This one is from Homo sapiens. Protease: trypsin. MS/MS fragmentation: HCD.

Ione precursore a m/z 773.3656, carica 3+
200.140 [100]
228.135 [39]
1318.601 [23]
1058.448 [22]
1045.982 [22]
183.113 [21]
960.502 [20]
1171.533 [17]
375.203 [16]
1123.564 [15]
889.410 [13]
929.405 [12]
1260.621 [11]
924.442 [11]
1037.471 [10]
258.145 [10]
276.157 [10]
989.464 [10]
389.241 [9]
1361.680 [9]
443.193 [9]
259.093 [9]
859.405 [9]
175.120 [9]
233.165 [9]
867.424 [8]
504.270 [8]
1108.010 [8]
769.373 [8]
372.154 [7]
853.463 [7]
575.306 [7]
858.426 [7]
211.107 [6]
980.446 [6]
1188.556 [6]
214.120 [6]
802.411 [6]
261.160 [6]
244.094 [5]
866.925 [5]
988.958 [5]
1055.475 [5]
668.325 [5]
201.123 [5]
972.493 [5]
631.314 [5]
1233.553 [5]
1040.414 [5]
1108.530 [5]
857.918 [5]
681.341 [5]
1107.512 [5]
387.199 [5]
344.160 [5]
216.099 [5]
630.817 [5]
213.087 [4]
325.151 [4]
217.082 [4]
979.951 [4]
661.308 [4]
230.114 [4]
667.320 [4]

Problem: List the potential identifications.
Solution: NLNEDEELTHYGQSLADIEK
Est. probability: 0.99
Other candidates: nothing close

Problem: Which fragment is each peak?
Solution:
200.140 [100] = a2
228.135 [39] = b2
1318.601 [23] = ?
1058.448 [22] = ?
1045.982 [22] = y18++
183.113 [21] = int. SL-H2O
960.502 [20] = y9
1171.533 [17] = ?
375.203 [16] = ?
1123.564 [15] = y10
889.410 [13] = ?
929.405 [12] = ?
1260.621 [11] = y11
924.442 [11] = y16++
1037.471 [10] = y18-NH3++
258.145 [10] = y2-H2O
276.157 [10] = y2
989.464 [10] = y17++ M+1
389.241 [9] = y3
1361.680 [9] = y12
443.193 [9] = ?
259.093 [9] = int. EE
859.405 [9] = ?
175.120 [9] = ?
233.165 [9] = ?
867.424 [8] = y15++ M+1
504.270 [8] = y4
1108.010 [8] = ?
769.373 [8] = ?
372.154 [7] = ?
853.463 [7] = ?
575.306 [7] = y5
858.426 [7] = y15-H2O++ M+1
211.107 [6] = b2-NH3
980.446 [6] = y17-NH3++
1188.556 [6] = ?
214.120 [6] = ?
802.411 [6] = y14++
261.160 [6] = ?
244.094 [5] = int. NE
866.925 [5] = y15++
988.958 [5] = y17++
1055.475 [5] = ?
668.325 [5] = ?
201.123 [5] = int. SL
972.493 [5] = ?
631.314 [5] = y11++ M+1
1233.553 [5] = ?
1040.414 [5] = ?
1108.530 [5] = ?
857.918 [5] = y15-H2O++
681.341 [5] = y12++
1107.512 [5] = ?
387.199 [5] = ?
344.160 [5] = ?
216.099 [5] = int. QS
630.817 [5] = y11++
213.087 [4] = ?
325.151 [4] = b3-NH3
217.082 [4] = ?
979.951 [4] = y17-H2O++
661.308 [4] = ?
230.114 [4] = ?
667.320 [4] = ?